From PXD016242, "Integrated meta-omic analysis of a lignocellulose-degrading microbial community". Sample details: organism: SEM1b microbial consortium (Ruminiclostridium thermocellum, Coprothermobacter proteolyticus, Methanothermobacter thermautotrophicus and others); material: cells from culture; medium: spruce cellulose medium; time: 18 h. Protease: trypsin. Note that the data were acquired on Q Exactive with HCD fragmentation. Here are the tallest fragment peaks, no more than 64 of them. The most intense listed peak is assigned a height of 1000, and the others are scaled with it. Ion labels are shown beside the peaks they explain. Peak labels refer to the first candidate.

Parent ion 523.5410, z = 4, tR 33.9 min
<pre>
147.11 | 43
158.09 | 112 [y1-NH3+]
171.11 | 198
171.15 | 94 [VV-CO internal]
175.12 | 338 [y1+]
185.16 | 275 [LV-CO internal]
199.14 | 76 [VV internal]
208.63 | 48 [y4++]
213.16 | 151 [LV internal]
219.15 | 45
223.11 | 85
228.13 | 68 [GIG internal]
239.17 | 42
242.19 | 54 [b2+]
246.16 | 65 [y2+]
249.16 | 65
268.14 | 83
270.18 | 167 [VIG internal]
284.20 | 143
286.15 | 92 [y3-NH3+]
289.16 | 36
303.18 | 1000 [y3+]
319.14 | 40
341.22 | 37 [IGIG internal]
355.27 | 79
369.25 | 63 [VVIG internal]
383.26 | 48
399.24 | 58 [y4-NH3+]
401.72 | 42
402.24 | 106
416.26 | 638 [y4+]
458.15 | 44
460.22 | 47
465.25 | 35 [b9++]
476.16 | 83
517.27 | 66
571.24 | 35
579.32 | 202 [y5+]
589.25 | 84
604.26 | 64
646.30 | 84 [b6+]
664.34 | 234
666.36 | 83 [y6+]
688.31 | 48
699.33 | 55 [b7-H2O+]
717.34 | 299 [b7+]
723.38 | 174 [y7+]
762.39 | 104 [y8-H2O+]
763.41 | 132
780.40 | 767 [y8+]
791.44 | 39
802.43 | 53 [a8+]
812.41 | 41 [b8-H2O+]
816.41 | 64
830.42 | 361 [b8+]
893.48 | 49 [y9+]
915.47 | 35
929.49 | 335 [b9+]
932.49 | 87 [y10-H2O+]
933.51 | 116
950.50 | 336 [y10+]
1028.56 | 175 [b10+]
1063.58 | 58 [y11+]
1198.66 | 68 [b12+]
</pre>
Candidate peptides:
1. IKSDSDALVVIGIGGSYLGAR, very high, 99%
Modified residues: none
Formula: C92H155N25O30
Error: -1.1 ppm
Bonds covered: 16 of 20
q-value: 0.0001
Organism: Acetivibrio thermocellus
Probably co-isolated: IGLVFDIGGR (2+), giving b2+ (171.11), b3+ (284.20), y3+ (289.16), b4+ (383.26), y4+ (402.24), y5+ (517.27), y6+ (664.34), y7+ (763.41), y9+ (933.51)